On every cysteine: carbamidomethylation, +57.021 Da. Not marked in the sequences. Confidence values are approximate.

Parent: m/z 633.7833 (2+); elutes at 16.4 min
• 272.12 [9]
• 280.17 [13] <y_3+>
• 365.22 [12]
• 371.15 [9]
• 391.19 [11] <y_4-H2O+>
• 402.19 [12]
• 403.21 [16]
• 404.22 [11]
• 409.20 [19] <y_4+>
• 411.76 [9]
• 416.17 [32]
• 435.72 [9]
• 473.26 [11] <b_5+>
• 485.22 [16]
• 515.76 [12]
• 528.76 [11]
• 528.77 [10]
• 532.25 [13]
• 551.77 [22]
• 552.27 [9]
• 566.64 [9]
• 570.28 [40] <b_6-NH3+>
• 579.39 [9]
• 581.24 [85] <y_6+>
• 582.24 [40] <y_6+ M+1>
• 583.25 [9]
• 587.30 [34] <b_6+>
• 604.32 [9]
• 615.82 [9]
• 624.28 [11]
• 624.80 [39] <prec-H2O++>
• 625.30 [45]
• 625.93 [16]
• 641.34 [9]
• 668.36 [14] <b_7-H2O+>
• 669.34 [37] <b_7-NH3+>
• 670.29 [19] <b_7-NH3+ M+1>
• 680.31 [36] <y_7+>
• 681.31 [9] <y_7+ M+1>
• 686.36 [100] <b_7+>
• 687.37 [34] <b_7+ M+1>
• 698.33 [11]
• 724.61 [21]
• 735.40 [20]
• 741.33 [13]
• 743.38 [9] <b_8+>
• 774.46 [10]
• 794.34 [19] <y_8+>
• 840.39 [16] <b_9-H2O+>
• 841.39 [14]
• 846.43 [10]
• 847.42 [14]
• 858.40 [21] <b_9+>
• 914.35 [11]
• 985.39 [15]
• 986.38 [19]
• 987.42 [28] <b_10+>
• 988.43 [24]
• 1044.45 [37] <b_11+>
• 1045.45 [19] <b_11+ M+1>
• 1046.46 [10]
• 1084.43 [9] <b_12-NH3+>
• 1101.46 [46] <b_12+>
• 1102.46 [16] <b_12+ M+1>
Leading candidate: GKDATNVGDEGGF - 0.99
Mods: none
Explained intensity: 59%
Bond coverage: 8 of 12
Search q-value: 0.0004

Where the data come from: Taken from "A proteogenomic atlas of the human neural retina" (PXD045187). Source species: Homo sapiens. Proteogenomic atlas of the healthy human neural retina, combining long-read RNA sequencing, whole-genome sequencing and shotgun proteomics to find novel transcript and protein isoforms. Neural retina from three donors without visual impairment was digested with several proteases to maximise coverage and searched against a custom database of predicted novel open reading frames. Experimental condition: material: neural retina; clinical group: healthy (no visual impairment). Proteolysis: chymotrypsin. For these measurements the instrument was timsTOF Pro 2. Fragment m/z values are accurate only to about 0.5.